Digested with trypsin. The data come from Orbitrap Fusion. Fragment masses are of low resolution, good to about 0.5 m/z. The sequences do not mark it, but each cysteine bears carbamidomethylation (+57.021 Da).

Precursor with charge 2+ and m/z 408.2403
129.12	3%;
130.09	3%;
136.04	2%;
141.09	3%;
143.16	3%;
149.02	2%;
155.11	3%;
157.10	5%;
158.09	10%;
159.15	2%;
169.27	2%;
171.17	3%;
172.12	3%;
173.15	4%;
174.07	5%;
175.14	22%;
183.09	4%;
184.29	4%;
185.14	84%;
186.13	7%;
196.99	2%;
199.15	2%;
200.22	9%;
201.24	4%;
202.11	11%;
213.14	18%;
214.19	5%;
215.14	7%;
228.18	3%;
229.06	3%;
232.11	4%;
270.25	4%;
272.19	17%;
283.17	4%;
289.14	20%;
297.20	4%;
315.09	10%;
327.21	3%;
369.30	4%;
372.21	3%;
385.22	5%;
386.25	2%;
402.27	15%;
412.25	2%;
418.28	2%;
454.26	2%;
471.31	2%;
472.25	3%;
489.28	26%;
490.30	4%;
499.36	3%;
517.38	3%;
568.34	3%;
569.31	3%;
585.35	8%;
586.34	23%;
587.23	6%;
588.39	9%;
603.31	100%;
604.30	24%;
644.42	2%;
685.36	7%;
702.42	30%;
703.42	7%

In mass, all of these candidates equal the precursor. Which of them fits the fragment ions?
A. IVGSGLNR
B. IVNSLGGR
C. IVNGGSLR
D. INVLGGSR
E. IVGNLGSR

Final answer: B, IVNSLGGR.

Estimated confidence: high
Matched peaks: y1-H2O 157.10 | y1-NH3 158.09 | y1 175.14 | a2 185.14 | y4++ 202.11 | b2 213.14 | y2-NH3 215.14 | y2 232.11 | y3-NH3 272.19 | y3 289.14 | b3 327.21 | y4-NH3 385.22 | y4 402.27 | y5-H2O 471.31 | y5-NH3 472.25 | y5 489.28 | y5 13C 490.30 | a5 499.36 | y6-H2O 585.35 | y6-NH3 586.34 | y6-NH3 13C 587.23 | y6 603.31 | y6 13C 604.30 | y7-NH3 685.36 | y7 702.42 | y7 13C 703.42